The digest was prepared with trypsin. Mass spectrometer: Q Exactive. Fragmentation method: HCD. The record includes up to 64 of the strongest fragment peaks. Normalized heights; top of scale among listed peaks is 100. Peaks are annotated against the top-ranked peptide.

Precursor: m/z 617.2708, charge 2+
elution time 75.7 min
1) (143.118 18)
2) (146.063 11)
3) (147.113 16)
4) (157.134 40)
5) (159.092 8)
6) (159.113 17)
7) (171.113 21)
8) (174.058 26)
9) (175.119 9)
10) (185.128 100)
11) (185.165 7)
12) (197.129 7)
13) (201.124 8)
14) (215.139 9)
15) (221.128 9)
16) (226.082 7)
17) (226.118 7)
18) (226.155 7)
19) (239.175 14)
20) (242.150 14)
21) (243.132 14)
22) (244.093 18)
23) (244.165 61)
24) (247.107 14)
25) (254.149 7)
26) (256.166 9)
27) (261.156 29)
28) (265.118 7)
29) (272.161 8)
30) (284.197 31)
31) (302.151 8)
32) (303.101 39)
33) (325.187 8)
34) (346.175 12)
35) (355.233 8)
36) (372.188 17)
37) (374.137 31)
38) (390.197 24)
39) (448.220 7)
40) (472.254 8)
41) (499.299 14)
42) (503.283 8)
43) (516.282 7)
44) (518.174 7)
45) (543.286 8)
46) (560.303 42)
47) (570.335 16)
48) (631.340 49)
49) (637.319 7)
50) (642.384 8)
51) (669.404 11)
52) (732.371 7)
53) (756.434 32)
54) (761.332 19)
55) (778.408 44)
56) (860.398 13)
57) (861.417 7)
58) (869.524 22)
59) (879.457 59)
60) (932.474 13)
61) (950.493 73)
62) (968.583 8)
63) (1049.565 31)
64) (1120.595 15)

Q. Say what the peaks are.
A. [(244.165, "y2+"), (303.101, "b2+"), (374.137, "b3+"), (174.058, "b1+"), (761.332, "y7+"), (147.113, "y1+"), (860.398, "y8+"), (146.063, "a1+"), (226.155, "y2-H2O+")]

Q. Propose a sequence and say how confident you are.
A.
1) [+42.0106]-MEAVESDADPK | 0.99